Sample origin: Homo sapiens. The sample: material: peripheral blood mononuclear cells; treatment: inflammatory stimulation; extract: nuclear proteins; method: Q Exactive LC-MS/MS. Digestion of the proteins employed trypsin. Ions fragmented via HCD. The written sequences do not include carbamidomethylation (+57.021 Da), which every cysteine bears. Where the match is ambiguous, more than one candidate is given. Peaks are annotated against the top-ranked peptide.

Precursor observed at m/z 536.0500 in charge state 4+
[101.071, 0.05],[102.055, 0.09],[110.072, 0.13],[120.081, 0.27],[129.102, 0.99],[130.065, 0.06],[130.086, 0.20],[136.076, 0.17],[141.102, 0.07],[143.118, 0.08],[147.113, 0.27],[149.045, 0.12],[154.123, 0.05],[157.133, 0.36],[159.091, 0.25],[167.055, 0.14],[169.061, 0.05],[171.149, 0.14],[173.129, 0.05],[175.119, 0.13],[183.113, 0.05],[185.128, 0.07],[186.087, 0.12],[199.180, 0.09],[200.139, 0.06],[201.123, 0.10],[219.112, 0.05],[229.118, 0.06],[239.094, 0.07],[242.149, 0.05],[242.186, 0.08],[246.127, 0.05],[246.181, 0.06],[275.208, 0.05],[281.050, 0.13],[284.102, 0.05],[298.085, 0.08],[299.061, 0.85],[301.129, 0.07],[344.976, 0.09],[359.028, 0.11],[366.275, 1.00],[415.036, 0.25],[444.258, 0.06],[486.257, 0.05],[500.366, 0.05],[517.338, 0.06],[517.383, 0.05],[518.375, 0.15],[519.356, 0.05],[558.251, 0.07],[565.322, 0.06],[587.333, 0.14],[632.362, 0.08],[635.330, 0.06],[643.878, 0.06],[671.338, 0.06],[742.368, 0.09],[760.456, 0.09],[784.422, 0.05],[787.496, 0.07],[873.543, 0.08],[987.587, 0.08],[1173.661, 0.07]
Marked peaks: 101.07 = imm(Q), 102.06 = imm(E), 129.10 = y_1-H2O, 130.09 = y_1-NH3, 147.11 = y_1, 157.13 = a_2, 159.09 = imm(W), 185.13 = b_2, 275.21 = y_2, 486.26 = int IKDE, 517.34 = y_4, 587.33 = y_9++, 632.36 = y_5, 643.88 = y_10++, 742.37 = b_7, 760.46 = y_6, 873.54 = y_7, 987.59 = y_8, 1173.66 = y_9
Shortlist:
1) ALKAQN[Deamidated]DLIWNIKDELKK [toss-up]
2) ALKAQ[Deamidated]NDLIWNIKDELKK [long shot]
Too few site-determining ions to place the modification firmly.
Species: Homo sapiens
Measured neutral mass: 2140.171 Da